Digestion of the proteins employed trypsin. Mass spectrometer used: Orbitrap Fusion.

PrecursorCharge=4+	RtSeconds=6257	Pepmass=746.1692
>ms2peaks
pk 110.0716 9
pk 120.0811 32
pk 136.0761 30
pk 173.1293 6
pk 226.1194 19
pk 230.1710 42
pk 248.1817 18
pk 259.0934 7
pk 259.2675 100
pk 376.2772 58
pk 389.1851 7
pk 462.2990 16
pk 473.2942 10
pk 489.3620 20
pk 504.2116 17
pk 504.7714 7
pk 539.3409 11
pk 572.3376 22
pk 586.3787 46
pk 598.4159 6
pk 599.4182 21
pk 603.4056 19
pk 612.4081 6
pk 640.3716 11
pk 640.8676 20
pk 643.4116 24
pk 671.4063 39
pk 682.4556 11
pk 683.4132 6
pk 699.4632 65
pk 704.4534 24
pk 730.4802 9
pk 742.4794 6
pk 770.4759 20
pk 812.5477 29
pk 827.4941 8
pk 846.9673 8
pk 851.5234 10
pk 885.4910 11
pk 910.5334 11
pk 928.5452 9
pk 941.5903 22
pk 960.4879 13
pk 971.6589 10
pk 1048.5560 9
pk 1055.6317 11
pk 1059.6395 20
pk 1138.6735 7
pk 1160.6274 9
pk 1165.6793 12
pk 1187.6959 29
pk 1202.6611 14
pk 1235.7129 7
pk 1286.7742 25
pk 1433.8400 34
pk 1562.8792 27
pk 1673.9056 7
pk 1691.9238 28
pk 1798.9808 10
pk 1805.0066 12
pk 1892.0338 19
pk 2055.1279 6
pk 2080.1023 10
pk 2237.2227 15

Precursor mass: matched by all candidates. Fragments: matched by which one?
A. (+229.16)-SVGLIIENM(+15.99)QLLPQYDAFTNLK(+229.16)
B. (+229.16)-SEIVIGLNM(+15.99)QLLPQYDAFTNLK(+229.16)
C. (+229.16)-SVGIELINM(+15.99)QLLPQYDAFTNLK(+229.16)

Option A.

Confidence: 99%
Peaks accounted for: F immonium 120.0811 | Y immonium 136.0761 | tag ion 230.1710 | y1 376.2772 | int(M(+15.99)QL) 389.1851 | b3 473.2942 | y2 489.3620 | int(IENM(+15.99)) 504.2116 | b4 586.3787 | y3 603.4056 | b5 699.4632 | y4 704.4534 | b6 812.5477 | y5 851.5234 | b7 941.5903 | b8 1055.6317 | b9-CH4SO 1138.6735 | b9 1202.6611